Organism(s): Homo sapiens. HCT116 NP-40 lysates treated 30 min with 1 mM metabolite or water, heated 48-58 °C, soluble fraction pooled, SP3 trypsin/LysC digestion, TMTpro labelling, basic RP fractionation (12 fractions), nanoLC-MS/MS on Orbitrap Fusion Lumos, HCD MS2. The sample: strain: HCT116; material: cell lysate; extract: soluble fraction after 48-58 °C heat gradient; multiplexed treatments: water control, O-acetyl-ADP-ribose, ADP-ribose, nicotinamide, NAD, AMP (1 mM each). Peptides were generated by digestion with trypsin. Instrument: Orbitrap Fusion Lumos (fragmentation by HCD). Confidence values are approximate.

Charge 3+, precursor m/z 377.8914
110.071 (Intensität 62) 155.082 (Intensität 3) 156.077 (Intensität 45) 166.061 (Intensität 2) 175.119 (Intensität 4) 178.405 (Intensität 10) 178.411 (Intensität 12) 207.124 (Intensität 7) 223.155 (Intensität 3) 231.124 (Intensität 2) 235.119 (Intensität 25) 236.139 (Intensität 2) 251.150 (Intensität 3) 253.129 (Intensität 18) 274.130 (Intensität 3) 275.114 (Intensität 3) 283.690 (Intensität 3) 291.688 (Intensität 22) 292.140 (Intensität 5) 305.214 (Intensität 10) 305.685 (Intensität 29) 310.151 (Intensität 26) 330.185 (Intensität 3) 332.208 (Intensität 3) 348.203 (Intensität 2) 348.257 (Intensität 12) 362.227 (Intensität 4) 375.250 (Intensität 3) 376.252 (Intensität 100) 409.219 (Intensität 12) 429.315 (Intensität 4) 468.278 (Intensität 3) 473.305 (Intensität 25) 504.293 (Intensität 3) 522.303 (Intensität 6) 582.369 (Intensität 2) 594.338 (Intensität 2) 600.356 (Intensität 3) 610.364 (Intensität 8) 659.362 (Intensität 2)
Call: (tmtpro)-APHLVGPH
Posterior probability: 99%
Other possibilities: -
Mods: a TMTpro tag on the N-terminus
Chemical formula: C46[13C]7H83N13[15N]2O12
Mass error: +0.2 ppm
Cleavages seen: 7 of 7
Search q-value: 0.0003
Measured neutral mass: 1130.652 Da
Specificity: one end was not made by the enzyme
Order not fixed by the main ion series: none
Peak assignments: Imm-H (110.071), int GP (155.082), y1 (156.077), int HL-CO (223.155), y2-H2O (235.119), int HL (251.150), y2 (253.129), y3-H2O (292.140), cleaved tag (305.214), b3++ (305.685), y3 (310.151), y6++ (330.185), int PHL (348.203), a1 (348.257), b4++ (362.227), b1 (376.252), y4 (409.219), b2 (473.305), int PHLVG (504.293), y5 (522.303), a3 (582.369), b3 (610.364), y6 (659.362)